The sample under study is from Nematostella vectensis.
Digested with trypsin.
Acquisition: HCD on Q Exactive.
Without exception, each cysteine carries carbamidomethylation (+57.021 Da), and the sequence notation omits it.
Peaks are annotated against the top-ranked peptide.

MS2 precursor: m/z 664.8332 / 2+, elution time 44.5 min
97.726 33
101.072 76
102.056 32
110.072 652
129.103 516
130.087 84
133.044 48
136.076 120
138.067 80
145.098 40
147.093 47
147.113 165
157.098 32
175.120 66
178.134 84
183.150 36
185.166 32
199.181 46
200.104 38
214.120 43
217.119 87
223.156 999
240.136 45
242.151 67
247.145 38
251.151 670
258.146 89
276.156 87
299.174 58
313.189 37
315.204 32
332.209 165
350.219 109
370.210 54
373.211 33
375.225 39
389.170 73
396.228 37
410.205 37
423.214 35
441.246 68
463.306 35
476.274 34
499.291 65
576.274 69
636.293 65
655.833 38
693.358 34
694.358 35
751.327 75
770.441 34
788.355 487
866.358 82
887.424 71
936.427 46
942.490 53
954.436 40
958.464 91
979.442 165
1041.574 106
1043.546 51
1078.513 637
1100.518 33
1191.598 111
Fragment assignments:
  147.113 y1 +K
  276.156 y2 +E
  375.225 y3 +V
  476.274 y4 +T
  751.327 y6 +DC
  866.358 y7 +D
  979.442 y8 +L
  1078.513 y9 +V
  1191.598 y10 +I
  251.151 b2 +HI
  350.219 b3 +V
  463.306 b4 +L
  693.358 b6 +DD
  954.436 b8 +CT
  129.103 y1-H2O
  130.087 y1-NH3
  258.146 y2-H2O
  332.209 b3-H2O
  936.427 b8-H2O
  223.156 a2
  102.056 immonium E
  110.072 immonium H
  133.044 immonium C(cam)
Best candidate: HIVLDDCTVEK
Certainty: very high, 99%
Chemical formula: C56H93N15O20S; Precursor error: +5.7 ppm; Protein match: Gelsolin-like domain-containing protein (NEMVEDRAFT_v1g243391, A7S7K4); Protein's organism: Nematostella vectensis; Precursor neutral mass: 1327.652 Da; Residues whose order the peaks leave open: none